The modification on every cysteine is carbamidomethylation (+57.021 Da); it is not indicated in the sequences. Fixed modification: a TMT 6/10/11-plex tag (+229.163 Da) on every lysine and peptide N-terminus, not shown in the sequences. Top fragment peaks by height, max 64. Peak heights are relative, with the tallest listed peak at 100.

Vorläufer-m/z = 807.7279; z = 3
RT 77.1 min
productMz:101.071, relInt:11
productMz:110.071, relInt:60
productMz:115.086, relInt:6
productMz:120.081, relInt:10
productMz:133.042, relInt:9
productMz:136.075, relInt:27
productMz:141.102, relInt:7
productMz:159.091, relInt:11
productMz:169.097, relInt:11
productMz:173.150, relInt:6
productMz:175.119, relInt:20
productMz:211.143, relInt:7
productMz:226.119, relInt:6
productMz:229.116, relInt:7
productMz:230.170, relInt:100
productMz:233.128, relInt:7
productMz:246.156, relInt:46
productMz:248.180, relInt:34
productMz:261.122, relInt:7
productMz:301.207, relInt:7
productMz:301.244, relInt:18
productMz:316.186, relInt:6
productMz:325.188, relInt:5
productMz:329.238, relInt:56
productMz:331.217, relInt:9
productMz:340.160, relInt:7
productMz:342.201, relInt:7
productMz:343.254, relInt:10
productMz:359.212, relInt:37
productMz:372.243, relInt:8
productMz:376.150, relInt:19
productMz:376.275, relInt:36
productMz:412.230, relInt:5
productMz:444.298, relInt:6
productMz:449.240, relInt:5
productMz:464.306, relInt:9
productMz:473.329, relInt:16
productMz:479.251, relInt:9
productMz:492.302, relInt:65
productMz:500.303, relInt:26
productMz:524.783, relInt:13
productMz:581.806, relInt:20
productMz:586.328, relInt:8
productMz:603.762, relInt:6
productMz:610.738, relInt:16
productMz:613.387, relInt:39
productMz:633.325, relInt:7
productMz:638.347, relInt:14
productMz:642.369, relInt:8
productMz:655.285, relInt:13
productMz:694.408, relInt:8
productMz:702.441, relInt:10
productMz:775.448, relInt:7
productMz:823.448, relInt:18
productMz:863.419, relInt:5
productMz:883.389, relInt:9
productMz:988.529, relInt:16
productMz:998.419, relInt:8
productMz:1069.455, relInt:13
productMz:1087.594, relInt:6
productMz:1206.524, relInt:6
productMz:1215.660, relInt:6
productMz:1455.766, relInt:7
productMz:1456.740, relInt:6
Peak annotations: 101.071 is imm. Q | 110.071 is imm. H | 136.075 is imm. Y | 175.119 is y1 | 230.170 is tag ion | 246.156 is y2 | 301.207 is b1 | 372.243 is b2 | 376.150 is internal-PYD | 500.303 is b3 | 603.762 is y10²⁺ | 613.387 is b4 | 655.285 is y5 | 883.389 is y7 | 988.529 is b7 | 998.419 is y8 | 1069.455 is y9 | 1087.594 is b8 | 1206.524 is y10 | 1215.660 is b9
Sequence: AAQLPYDVQHADIDYMDAR, confident, 99%
Modifications: only the fixed ones
Formula: C103[13C]4H162N27[15N]O34S
Monoisotopic mass: 2420.1633 Da
Mass error: -0.6 ppm
Explained intensity: 43%
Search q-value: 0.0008
Taxon: Bos taurus
Observed mass: 2420.162 Da

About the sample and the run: The analysed material came from Bos taurus. Conditions of this sample: material: serum; time: 12-24 h after calving; mixed groups: retained placenta and physiologic puerperium samples plus pooled internal standard. Proteolysis was carried out with trypsin. Data were collected on Q Exactive.